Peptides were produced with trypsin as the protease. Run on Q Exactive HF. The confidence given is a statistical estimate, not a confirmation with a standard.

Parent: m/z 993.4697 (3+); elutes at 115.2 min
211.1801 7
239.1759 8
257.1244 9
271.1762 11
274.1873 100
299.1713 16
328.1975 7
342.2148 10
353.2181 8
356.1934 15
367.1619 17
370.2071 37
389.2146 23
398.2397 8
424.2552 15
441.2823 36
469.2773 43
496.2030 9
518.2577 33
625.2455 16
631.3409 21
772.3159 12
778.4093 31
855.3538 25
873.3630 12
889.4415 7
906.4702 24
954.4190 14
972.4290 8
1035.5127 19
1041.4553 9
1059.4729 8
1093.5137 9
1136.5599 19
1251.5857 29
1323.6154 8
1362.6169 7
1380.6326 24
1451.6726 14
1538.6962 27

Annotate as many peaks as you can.
274.1873  y2 +VR
389.2146  y3 +D
518.2577  y4 +E
631.3409  y5 +I
778.4093  y6 +F
906.4702  y7 +Q
1035.5127  y8 +E
1136.5599  y9 +T
1251.5857  y10 +D
1380.6326  y11 +E
1451.6726  y12 +A
1538.6962  y13 +S
299.1713  b4
356.1934  b5 +G
469.2773  b6 +L
1093.5137  b12
889.4415  y7-NH3
1362.6169  y11-H2O
1323.6154  b14-H2O
271.1762  a4
328.1975  a5
441.2823  a6
367.1619  int(PGPD)
496.2030  int(PGPDE)
625.2455  int(PGPDEE)

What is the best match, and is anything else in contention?
AVAGGLPGPDEEFTVSAEDTEQFIEDVR, almost certain, 99%

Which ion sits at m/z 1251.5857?
Ion: y10. m/z: 1251.5857. Corresponds to the last 10 residues (DTEQFIEDVR), charge 1+.